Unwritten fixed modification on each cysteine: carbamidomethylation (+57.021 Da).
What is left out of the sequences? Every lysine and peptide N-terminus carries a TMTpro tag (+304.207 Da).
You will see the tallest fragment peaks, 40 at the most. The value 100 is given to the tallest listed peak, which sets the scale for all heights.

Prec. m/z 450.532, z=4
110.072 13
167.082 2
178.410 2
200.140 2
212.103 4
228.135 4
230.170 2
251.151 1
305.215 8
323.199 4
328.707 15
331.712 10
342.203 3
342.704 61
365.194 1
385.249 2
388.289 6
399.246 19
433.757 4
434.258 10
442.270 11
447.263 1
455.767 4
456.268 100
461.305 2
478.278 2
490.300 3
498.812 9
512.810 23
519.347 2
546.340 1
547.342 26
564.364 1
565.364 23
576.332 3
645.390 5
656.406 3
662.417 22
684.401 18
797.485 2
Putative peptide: ELHINLIPNK (confidence 0.99)
Mods: only the fixed ones | Chemical formula: C70[13C]14H141N17[15N]4O21 | Theoretical neutral mass: 1798.0962 Da | Intensity explained: 83% | Backbone bonds with an ion: 8 of 9 | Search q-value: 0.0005 | Observed mass: 1798.099 Da
Peak labels: 456.268 = b5^2 | 342.704 = b3^2 | 547.342 = b2 | 565.364 = y2 | 512.810 = b6^2 | 662.417 = y3 | 399.246 = b4^2 | 684.401 = b3 | 110.072 = immonium H | 331.712 = y3^2 | 434.258 = b1 | 305.215 = intact tag | 645.390 = y3-NH3 | 212.103 = internal-PN | 323.199 = y3-NH3^2 | 228.135 = internal-IN | 656.406 = a3 | 200.140 = internal-IN-CO | 797.485 = b4 | 478.278 = internal-LHIN | 519.347 = a2 | 447.263 = b5-H2O^2 | 365.194 = internal-HIN | 251.151 = internal-LH

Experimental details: Source species: Homo sapiens. Recorded for this sample: strain: HCT116; material: cell lysate; extract: soluble fraction after 48-58 °C heat gradient; multiplexed treatments: water control, O-acetyl-ADP-ribose, ADP-ribose, nicotinamide, NAD, AMP (1 mM each). The protein sample was treated with trypsin for digestion. Instrument: Orbitrap Fusion Lumos; fragmentation: HCD.